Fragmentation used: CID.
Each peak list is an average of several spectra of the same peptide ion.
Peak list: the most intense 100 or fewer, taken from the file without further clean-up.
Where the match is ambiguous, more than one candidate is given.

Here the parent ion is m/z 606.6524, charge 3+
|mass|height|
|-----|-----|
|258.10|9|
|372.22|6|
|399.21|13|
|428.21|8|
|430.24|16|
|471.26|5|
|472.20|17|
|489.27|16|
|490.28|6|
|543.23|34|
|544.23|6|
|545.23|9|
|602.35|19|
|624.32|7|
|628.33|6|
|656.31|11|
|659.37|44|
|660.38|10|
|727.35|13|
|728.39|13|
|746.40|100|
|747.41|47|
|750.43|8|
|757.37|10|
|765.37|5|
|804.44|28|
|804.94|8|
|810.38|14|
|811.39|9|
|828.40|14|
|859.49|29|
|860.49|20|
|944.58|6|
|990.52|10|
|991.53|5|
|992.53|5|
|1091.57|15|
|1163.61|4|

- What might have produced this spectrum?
  DAADVAIATMLSGIQVSR
Match confidence: very high

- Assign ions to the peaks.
  258.10: b3
399.21: DVAI internal
430.24: y8²⁺
471.26: y4-H2O
472.20: b5
489.27: y4
490.28: y4+i
543.23: b6
544.23: b6+i
602.35: y5
628.33: a7
656.31: b7
659.37: y6
660.38: y6+i
727.35: b8
728.39: y7-H2O
746.40: y7
747.41: y7+i
810.38: b9-H2O
811.39: b9-H2O+i
828.40: b9
859.49: y8
860.49: y8+i
990.52: y9
991.53: y9+i
992.53: y9+2i
1091.57: y10

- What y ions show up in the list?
  y4, y5, y6, y7, y8, y9 and y10.

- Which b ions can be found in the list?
  b3, b5, b6, b7, b8 and b9.